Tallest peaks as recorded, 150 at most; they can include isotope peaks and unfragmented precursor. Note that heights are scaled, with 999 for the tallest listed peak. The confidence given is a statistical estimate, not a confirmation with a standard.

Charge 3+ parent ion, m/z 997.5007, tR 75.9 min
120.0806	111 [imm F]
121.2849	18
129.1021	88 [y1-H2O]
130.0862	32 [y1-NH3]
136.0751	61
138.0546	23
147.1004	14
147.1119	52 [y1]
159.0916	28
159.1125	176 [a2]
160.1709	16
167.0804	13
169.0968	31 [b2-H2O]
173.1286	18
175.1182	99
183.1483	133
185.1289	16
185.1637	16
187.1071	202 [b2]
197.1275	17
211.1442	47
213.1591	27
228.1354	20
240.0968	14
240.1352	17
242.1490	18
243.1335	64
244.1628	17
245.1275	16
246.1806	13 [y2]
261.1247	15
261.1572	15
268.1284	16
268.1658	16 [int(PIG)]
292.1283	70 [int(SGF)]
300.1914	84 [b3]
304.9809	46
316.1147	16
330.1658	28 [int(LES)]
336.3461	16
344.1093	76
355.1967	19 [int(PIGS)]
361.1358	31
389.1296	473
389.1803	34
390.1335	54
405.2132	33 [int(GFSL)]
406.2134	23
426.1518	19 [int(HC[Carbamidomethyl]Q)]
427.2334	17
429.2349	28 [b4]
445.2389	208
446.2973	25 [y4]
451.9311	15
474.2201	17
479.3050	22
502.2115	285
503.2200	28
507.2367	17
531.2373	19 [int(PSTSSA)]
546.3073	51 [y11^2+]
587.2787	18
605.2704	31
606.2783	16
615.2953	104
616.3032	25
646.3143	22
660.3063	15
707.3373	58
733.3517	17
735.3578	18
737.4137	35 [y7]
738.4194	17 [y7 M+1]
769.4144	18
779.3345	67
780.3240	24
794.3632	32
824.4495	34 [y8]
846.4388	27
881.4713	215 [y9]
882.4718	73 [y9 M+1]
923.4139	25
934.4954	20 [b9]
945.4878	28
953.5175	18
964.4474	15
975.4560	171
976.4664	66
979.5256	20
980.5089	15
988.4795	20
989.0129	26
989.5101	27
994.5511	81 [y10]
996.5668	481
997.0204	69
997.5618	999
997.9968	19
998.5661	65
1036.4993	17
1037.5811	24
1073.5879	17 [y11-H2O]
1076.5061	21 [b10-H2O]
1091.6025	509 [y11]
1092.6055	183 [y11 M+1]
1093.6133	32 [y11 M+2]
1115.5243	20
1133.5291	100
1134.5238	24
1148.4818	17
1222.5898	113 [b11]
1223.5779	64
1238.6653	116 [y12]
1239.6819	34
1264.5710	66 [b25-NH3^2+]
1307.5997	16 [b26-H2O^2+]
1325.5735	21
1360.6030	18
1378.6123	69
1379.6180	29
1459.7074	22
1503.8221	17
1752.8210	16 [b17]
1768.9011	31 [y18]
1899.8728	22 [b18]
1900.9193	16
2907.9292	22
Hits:
  SVLESPALHC[Carbamidomethyl]QPSTSSAFPIGSSGFSLVK, probability 90%
Mods: carbamidomethylation on C10; Theoretical neutral mass: 2989.4855 Da; Matched intensity: 34%; Backbone bonds with an ion: 14 of 28; Source protein: Nuclear pore complex protein Nup153 (Nup153, E9Q3G8); Position in protein: 140-168; Neutral mass: 2989.480 Da; Stretches of unproven order: S1-V2, S5-H9, C10-Q11, P12-A17, S23-F25, S26-L27

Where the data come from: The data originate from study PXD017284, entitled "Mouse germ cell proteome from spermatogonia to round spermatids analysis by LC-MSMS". The sample was sourced from Mus musculus. Conditions of this sample: material: male germ cells; fraction: fraction 5. The proteins were cleaved with trypsin. Recorded with HCD fragmentation (instrument: Q Exactive HF).